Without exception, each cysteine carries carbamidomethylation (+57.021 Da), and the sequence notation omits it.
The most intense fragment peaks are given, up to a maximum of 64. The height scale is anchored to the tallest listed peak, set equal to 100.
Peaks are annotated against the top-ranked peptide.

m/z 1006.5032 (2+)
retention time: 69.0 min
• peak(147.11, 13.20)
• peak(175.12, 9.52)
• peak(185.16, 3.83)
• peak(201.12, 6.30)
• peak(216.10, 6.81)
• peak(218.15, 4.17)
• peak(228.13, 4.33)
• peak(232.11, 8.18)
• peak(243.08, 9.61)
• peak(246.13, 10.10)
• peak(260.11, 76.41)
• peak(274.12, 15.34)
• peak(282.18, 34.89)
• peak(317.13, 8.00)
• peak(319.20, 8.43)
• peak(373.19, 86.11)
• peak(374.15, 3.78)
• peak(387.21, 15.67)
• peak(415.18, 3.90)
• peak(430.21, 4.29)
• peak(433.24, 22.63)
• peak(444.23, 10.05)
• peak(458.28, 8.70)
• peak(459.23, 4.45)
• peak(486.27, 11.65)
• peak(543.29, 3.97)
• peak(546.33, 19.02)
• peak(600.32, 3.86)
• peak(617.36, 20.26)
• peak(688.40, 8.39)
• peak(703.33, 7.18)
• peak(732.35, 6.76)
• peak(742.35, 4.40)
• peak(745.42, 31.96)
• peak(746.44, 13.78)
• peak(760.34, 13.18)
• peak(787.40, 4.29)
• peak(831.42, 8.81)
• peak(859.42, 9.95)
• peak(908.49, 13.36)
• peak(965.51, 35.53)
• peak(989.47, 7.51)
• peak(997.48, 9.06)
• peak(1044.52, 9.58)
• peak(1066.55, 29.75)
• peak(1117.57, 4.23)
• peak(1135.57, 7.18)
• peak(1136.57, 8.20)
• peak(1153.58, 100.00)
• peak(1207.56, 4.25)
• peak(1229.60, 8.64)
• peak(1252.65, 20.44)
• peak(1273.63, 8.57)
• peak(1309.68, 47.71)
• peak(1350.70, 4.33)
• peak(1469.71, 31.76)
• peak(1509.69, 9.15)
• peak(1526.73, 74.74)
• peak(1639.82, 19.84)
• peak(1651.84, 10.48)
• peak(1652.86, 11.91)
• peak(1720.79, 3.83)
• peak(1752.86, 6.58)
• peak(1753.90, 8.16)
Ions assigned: 147.11 -> y1+, 218.15 -> y2+, 319.20 -> y3+, 433.24 -> y4+, 546.33 -> y5+, 617.36 -> y6+, 688.40 -> y7+, 745.42 -> y8+, 908.49 -> y9+, 965.51 -> y10+, 1066.55 -> y11+, 1153.58 -> y12+, 1252.65 -> y13+, 1309.68 -> y14+, 1469.71 -> y15+, 1526.73 -> y16+, 1639.82 -> y17+, 1752.86 -> y18+, 260.11 -> b2+, 373.19 -> b3+, 486.27 -> b4+, 543.29 -> b5+, 703.33 -> b6+, 760.34 -> b7+, 859.42 -> b8+, 201.12 -> y2-NH3+, 600.32 -> y6-NH3+, 1135.57 -> y12-H2O+, 1136.57 -> y12-NH3+, 1509.69 -> y16-NH3+, 742.35 -> b7-H2O+, 232.11 -> a2+, 458.28 -> a4+, 997.48 -> precursor-H2O++, 216.10 -> internal NT, 228.13 -> internal LN, 246.13 -> internal CL-CO, 274.12 -> internal CL, 317.13 -> internal CGV, 374.15 -> internal GCGV, 387.21 -> internal CLL, 444.23 -> internal CLLG
Top hit: VCLLGCGVSTGYGAALNTAK (0.99)
Formula: C85H142N24O28S2
Calculated monoisotopic mass: 2010.9867 Da
Error: +2.6 ppm
Intensity explained: 82%
Bond coverage: 18 of 19
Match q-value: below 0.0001
Protein match: S-(hydroxymethyl)glutathione dehydrogenase (100118368, A0A7M7H841)
Protein positions: 172-191
Protein's organism: Nasonia vitripennis

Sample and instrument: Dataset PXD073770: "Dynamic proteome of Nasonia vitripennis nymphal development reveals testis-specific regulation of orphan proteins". In terms of species, the sample is from Nasonia vitripennis. enzyme=trypsin. The spectra were recorded on Q Exactive HF.